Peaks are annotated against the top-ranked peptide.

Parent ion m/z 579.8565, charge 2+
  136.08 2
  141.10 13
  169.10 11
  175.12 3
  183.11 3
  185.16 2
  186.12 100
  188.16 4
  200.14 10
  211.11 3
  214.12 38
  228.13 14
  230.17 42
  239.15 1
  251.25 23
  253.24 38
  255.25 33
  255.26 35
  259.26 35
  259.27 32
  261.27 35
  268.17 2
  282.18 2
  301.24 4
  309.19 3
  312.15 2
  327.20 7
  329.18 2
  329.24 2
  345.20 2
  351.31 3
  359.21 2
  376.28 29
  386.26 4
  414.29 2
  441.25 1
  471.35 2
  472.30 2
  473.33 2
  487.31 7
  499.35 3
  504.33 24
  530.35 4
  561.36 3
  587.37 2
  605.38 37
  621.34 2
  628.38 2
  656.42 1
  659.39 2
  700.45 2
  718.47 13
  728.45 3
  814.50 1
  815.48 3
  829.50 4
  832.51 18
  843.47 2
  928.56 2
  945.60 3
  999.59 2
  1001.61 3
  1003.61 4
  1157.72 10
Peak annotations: y1 (376.28), y2 (504.33), y3 (605.38), y4 (718.47), y5 (832.51), y6 (945.60), b2 (214.12), b3 (327.20), b4 (441.25), y2-NH3 (487.31), y3-H2O (587.37), y4-H2O (700.45), y5-H2O (814.50), y5-NH3 (815.48), y6-NH3 (928.56), b3-H2O (309.19), a2 (186.12), internal IN-CO (200.14), internal IN (228.13), internal NLT (329.18), whole tag (230.17)
Putative IDs:
* NVINLTQK(tmt), confident
Theoretical neutral mass: 1157.6971 Da; Mass error: +1.2 ppm; Explained intensity: 51%; Bonds covered: 6 of 7; Source protein: Single-stranded DNA-binding protein (MGAL_10B085049, A0A8B6HJ84); Location: 135-142; Residues whose order the peaks leave open: N1-V2

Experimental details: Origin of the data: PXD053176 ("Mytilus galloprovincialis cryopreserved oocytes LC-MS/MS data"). Source organism: Mytilus galloprovincialis. Conditions of this sample: material: oocytes; multiplexed conditions: seawater control, DMSO 1.5 M, ethylene glycol 1.5 M, each cryoprotectant with flash freezing or monitored slow freezing; fraction: 4. Proteins were digested with trypsin. Data acquired on LTQ Orbitrap Elite.